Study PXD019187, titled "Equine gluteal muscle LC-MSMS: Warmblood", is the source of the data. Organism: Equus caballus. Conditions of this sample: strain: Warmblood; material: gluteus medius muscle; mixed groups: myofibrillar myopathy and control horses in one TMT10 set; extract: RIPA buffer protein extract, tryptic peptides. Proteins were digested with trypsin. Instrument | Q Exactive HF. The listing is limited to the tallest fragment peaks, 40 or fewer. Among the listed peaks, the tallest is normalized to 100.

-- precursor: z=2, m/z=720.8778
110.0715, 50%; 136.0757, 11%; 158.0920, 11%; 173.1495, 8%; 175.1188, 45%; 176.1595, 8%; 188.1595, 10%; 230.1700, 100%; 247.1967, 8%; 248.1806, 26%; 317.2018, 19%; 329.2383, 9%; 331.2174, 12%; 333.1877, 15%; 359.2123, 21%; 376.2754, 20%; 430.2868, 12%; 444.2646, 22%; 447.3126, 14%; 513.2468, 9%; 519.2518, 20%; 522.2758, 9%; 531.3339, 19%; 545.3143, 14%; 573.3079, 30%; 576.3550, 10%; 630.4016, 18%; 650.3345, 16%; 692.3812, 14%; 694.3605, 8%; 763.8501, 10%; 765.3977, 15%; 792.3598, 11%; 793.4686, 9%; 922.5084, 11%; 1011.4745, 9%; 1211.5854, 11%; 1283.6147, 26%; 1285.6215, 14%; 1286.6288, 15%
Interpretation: [+229.1629]-SITVYEGESAR, high
Mods: a TMT 6/10/11-plex tag on the N-terminus; Monoisotopic mass: 1439.7459 Da; Mass error: -3.4 ppm; Explained intensity: 42%; Cleavages seen: 8 of 10; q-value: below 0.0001; From protein: Titin (TTN, A0A5F5PKC5); Protein positions: 33463-33473; Organism: Equus caballus
Peak labels: [(136.0757, "imm. Y"), (158.0920, "y1-17"), (175.1188, "y1"), (230.1700, "intact tag"), (317.2018, "b1"), (333.1877, "y3"), (430.2868, "b2"), (519.2518, "y5"), (531.3339, "b3"), (630.4016, "b4"), (793.4686, "b5"), (922.5084, "b6"), (1011.4745, "y9")]